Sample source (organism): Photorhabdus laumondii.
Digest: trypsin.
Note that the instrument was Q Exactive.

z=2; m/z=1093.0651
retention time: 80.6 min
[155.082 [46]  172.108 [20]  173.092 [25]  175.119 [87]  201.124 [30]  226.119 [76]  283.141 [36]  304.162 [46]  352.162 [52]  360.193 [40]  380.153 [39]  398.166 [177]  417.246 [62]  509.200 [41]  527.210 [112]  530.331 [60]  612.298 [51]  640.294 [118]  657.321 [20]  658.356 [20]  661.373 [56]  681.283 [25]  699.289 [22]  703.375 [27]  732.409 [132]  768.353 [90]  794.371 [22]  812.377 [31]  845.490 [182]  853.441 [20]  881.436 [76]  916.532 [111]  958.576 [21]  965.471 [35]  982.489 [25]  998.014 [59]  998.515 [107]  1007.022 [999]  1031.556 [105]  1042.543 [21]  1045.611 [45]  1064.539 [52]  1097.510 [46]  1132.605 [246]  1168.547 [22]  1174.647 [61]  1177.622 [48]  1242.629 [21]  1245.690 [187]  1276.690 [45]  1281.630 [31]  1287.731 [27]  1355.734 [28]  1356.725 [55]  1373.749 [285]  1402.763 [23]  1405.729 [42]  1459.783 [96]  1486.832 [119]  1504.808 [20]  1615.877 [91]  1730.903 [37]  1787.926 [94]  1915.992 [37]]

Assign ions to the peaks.
y1 = 175.119, y2 = 304.162, y3 = 417.246, y4 = 530.331, y5 = 661.373, y6 = 732.409, y7 = 845.490, y8 = 916.532, y9 = 1031.556, y10 = 1132.605, y11 = 1245.690, y12 = 1373.749, y13 = 1486.832, y14 = 1615.877, y15 = 1730.903, y16 = 1787.926, y18 = 1915.992, y19^2+ = 1007.022, y20^2+ = 1042.543, b2 = 173.092, b8 = 699.289, b9 = 812.377, y12-H2O = 1355.734, y12-NH3 = 1356.725, y19-H2O^2+ = 998.014, y19-NH3^2+ = 998.515, b2-H2O = 155.082, b8-H2O = 681.283, b9-H2O = 794.371, int. APG = 226.119, int. PGAG = 283.141, int. PGAGD = 398.166, int. PGAGDE = 527.210

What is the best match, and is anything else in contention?
TAPGAGDEIQLTDAIAMLIER, probability 99%
Probably co-isolated: IISGGEGHDVVLVEVGGTVGDIESLPFLEAIR, charge 3, m/z 1093.25; its peaks: y8 = 958.576, b10 = 965.471, y9 = 1045.611, b11 = 1064.539, y10 = 1174.647, b12 = 1177.622, b13 = 1276.690, y11 = 1287.731, y12 = 1402.763, b14 = 1405.729, y13 = 1459.783, b15 = 1504.808